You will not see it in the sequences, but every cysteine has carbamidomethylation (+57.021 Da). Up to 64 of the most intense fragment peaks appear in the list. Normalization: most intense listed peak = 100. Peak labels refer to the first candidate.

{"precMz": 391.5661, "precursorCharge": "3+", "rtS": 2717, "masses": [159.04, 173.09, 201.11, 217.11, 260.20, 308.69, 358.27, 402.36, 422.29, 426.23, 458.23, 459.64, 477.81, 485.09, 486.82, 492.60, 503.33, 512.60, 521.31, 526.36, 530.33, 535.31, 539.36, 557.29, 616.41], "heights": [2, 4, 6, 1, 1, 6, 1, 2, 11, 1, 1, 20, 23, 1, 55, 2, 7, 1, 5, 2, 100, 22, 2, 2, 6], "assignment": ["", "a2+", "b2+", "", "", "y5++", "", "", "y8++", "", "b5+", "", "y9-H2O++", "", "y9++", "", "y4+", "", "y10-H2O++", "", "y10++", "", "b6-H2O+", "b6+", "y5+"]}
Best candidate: LSEAGVLDKLK
Match confidence: near certain, 99%
Modifications: none | Formula: C52H93N13O17 | Error: -4.1 ppm | Share of listed intensity explained: 80%

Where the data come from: The study's record names Mus musculus and Rattus norvegicus. The sample: method: Orbitrap Elite, nanoLC-MS/MS, CID top-10, positive; genotype: wild type; treatment: affinity purification with anti-GluA1-4 antibody mix. enzyme=trypsin. Spectra were acquired by CID fragmentation. The fragment scans are low resolution (about ±0.5 m/z).